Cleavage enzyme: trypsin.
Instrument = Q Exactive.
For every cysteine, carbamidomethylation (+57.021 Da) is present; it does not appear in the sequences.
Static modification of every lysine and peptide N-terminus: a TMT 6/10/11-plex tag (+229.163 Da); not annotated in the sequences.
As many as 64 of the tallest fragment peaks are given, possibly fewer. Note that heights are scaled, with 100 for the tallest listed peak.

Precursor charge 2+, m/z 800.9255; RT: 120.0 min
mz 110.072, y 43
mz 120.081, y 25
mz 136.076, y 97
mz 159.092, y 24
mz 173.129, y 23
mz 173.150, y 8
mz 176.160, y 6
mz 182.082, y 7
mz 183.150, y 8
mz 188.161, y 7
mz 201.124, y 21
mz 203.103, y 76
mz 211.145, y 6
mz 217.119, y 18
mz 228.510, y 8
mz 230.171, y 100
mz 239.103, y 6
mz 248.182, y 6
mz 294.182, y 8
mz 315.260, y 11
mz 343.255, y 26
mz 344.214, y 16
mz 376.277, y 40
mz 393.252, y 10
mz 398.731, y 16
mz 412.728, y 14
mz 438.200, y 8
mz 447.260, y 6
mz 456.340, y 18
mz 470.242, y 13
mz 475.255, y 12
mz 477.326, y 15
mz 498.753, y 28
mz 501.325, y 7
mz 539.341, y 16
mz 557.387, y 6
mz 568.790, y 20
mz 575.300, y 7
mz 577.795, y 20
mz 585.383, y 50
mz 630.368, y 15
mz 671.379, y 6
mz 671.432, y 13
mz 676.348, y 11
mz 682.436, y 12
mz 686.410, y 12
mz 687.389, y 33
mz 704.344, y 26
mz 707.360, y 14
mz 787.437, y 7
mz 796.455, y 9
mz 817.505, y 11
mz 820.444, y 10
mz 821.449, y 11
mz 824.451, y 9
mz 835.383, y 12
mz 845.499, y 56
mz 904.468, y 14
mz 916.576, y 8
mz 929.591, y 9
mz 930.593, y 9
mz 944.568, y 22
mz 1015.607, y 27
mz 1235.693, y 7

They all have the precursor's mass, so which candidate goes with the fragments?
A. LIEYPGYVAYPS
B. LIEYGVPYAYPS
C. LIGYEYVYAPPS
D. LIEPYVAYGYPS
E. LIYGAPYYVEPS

D, peptide LIEPYVAYGYPS.

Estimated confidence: 99%
Peak assignments:
136.076  Y immonium
203.103  y2
230.171  whole tag
315.260  a1
343.255  b1
456.340  b2
557.387  a3
585.383  b3
682.436  b4
817.505  a5
845.499  b5
916.576  a6
944.568  b6
1015.607  b7
1235.693  b9